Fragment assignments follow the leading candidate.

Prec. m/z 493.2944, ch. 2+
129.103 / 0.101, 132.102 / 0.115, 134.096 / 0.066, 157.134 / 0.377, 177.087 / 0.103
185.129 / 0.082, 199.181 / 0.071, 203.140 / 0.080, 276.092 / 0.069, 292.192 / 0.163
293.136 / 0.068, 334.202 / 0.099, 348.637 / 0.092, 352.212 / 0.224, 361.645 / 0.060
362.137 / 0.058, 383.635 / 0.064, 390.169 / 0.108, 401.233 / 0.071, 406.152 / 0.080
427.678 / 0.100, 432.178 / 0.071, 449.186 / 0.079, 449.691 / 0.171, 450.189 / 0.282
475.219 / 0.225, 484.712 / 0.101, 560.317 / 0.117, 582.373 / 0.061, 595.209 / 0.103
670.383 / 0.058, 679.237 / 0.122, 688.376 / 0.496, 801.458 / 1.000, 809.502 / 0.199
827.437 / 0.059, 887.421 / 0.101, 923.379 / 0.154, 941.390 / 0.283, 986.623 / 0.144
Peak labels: {"157.134": "a2", "177.087": "y2", "185.129": "b2", "401.233": "y7^2", "560.317": "y5", "582.373": "b5", "688.376": "y6", "801.458": "y7", "809.502": "b7"}
Peptide: ALLQRINSA (0.99)
Modified residues: none | Precursor error: +2.7 ppm | Share of listed intensity explained: 41% | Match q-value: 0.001 | From protein: Aromatic-L-amino-acid decarboxylase (DDC, P20711) | Taxon: Homo sapiens | Stretches of unproven order: A1-L2, I6-N7, S8-A9

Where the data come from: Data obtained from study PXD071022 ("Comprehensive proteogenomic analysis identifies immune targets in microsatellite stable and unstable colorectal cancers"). Organism of origin: Homo sapiens. Conditions of this sample: material: primary tumor tissue (colon); clinical group: colorectal adenocarcinoma; extract: HLA class I peptides (W6/32 immunoprecipitation). Which protease was used? None; the peptides were measured undigested. Instrument | Orbitrap Ascend.